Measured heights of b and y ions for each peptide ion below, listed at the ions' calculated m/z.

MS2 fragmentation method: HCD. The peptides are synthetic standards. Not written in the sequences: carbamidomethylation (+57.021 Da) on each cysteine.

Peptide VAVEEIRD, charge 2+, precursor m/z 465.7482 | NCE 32
171.113	51	b(2)
270.181	5	b(3)
290.146	6	y(2)
380.695	3	y(6)++
403.230	28	y(3)
532.273	43	y(4)
661.315	94	y(5)
760.384	100	y(6)
831.421	63	y(7)

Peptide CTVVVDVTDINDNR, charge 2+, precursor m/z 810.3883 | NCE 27
175.119	2	y(1)
262.086	27	b(2)
289.162	18	y(2)
361.154	69	b(3)
404.189	3	y(3)
460.222	47	b(4)
518.232	11	y(4)
559.291	8	b(5)
631.316	18	y(5)
674.318	8	b(6)
746.343	23	y(6)
773.386	2	b(7)
847.390	43	y(7)
946.459	29	y(8)
989.461	1	b(9)
1061.486	91	y(9)
1160.554	100	y(10)
1259.623	61	y(11)
1358.691	22	y(12)

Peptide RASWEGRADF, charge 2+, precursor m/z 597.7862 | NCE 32
166.086	19	y(1)
281.113	6	y(2)
315.178	3	b(3)
422.215	13	b(7)++
457.733	5	b(8)++
501.257	6	b(4)
515.247	100	b(9)++
565.273	18	y(5)
630.299	25	b(5)
687.321	6	b(6)
694.315	5	y(6)
880.395	5	y(7)
967.427	9	y(8)
1038.464	12	y(9)

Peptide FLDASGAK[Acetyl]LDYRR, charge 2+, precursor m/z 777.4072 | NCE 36
175.119	34	y(1)
261.160	15	b(2)
376.187	30	b(3)
446.754	2	y(6)++
482.272	2	y(7)++
494.283	29	y(3)
510.783	10	y(8)++
554.299	10	y(9)++
589.817	100	y(10)++
591.277	2	b(6)
609.310	3	y(4)
647.331	14	y(11)++
703.873	10	y(12)++
722.394	2	y(5)
832.420	2	b(8)
1020.559	2	y(8)
1107.591	5	y(9)
1178.628	2	y(10)
1293.655	3	y(11)
1379.695	6	b(12)

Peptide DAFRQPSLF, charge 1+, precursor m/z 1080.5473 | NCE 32
187.071	4	b(2)
279.170	6	y(2)
334.140	7	b(3)
463.255	32	y(4)
490.241	52	b(4)
591.314	5	y(5)
618.299	28	b(5)
915.468	12	b(8)
965.520	100	y(8)

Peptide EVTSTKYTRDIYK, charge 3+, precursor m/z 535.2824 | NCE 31
147.113	29	y(1)
229.118	12	b(2)
310.176	9	y(2)
423.260	6	y(3)
479.753	6	y(7)++
533.780	4	b(9)++
543.801	12	y(8)++
591.293	6	b(10)++
594.325	20	y(9)++
637.841	38	y(10)++
647.836	4	b(11)++
688.364	100	y(11)++
729.367	12	b(12)++
737.899	10	y(12)++
958.499	6	y(7)
1066.553	4	b(9)

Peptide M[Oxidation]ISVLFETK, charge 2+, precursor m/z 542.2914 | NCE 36
147.113	28	y(1)
248.160	100	y(2)
261.127	40	b(2)
319.181	1	y(5)++
348.159	17	b(3)
377.203	33	y(3)
524.271	70	y(4)
637.356	53	y(5)
736.424	21	y(6)
823.456	86	y(7)
936.540	8	y(8)

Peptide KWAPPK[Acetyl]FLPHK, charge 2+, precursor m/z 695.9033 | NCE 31
147.113	12	y(1)
284.172	7	y(2)
315.182	12	b(2)
381.224	38	y(3)
386.219	33	b(3)
454.771	6	y(7)++
494.309	11	y(4)
503.298	46	y(8)++
622.851	2	b(10)++
641.377	3	y(5)
811.482	3	y(6)
897.498	2	b(7)
908.535	18	y(7)
1005.588	100	y(8)
1010.582	15	b(8)
1076.625	45	y(9)
1262.704	13	y(10)

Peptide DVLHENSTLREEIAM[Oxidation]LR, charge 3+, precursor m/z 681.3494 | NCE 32
175.119	20	y(1)
215.103	60	b(2)
288.203	5	y(2)
328.187	5	b(3)
465.246	18	b(4)
506.276	5	y(4)
517.277	3	y(8)++
573.819	3	y(9)++
583.302	6	b(10)++
594.288	9	b(5)
619.360	8	y(5)
624.342	3	y(10)++
667.858	9	y(11)++
708.331	3	b(6)
712.344	9	b(12)++
724.880	48	y(12)++
748.402	14	y(6)
768.886	6	b(13)++
789.401	100	y(13)++
804.405	8	b(14)++
857.931	75	y(14)++
877.445	3	y(7)
877.923	3	b(15)++
914.473	25	y(15)++